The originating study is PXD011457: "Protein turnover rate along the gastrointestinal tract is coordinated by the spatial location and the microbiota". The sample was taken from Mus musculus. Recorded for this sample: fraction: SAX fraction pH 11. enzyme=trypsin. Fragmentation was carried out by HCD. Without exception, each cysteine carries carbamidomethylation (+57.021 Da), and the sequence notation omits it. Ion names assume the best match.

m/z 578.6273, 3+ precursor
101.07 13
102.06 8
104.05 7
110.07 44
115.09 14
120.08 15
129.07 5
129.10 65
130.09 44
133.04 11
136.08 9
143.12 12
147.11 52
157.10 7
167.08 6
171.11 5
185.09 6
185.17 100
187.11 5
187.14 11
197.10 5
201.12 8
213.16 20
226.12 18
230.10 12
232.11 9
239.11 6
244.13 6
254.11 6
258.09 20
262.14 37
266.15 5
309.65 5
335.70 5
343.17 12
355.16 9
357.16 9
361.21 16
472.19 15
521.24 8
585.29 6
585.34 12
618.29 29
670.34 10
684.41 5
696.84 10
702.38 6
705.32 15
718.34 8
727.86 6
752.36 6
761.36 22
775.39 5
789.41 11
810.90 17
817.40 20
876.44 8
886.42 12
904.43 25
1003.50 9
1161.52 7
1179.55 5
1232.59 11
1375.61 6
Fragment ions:
m/z 102.06: imm E
m/z 104.05: imm M
m/z 120.08: imm F
m/z 129.10: y1-H2O+
m/z 130.09: y1-NH3+
m/z 133.04: imm C(cam)
m/z 147.11: y1+
m/z 157.10: int. SP-CO
m/z 167.08: int. SP-H2O
m/z 185.09: int. SP
m/z 185.17: a2+
m/z 187.11: int. VS
m/z 213.16: b2+
m/z 230.10: int. PC-CO
m/z 244.13: y2-H2O+
m/z 258.09: int. PC
m/z 262.14: y2+
m/z 309.65: y5++
m/z 343.17: int. EGR
m/z 357.16: int. PCV
m/z 361.21: y3+
m/z 472.19: int. PCVD
m/z 521.24: y4+
m/z 618.29: y5+
m/z 696.84: y12++
m/z 705.32: y6+
m/z 752.36: y13-H2O++
m/z 761.36: y13++
m/z 810.90: y14++
m/z 1179.55: y10+
Possible identities:
#1 IVEGRPMFVSPCVDK - 99%
PTMs: only the fixed ones; Formula: C76H124N20O22S2; Theoretical neutral mass: 1732.8640 Da; Error: -2.3 ppm; Protein match: Spliceosome associated factor 3, U4/U6 recycling protein (Sart3, Q9JLI8); Stretches of unproven order: G4-R5, P6-V9